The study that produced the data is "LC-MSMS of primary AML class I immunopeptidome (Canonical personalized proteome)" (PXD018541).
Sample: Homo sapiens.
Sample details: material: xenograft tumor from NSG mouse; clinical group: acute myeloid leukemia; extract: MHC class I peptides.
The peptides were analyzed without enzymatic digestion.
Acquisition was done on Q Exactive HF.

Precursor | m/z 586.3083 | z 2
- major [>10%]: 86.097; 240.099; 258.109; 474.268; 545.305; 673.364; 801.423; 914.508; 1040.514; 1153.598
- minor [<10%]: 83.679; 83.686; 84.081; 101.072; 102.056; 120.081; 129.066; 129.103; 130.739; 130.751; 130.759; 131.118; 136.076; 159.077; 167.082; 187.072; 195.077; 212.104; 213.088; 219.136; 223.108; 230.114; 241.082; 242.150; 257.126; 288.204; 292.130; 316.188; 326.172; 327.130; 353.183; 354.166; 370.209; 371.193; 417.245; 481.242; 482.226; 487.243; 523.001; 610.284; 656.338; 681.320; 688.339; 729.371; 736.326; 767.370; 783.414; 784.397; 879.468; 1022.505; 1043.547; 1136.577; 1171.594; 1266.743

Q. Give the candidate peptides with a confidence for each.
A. QEIQQAGERL
Certainty: 99%

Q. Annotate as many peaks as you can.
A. imm(L/I) at 86.097, a1 at 101.072, imm(E) at 102.056, int. AG at 129.066, int. GE-CO at 159.077, int. GE at 187.072, a2 at 230.114, b2-H2O at 240.099, b2-NH3 at 241.082, int. IQ at 242.150, int. QQ at 257.126, b2 at 258.109, y2 at 288.204, b3-H2O at 353.183, b3-NH3 at 354.166, int. IQQ at 370.209, b3 at 371.193, y3 at 417.245, y4 at 474.268, b4-H2O at 481.242, b4-NH3 at 482.226, y5 at 545.305, b5-NH3 at 610.284, y6-NH3 at 656.338, y6 at 673.364, b6-NH3 at 681.320, y7-H2O at 783.414, y7-NH3 at 784.397, y7 at 801.423, y8 at 914.508, b9-H2O at 1022.505, b9 at 1040.514, y9 at 1043.547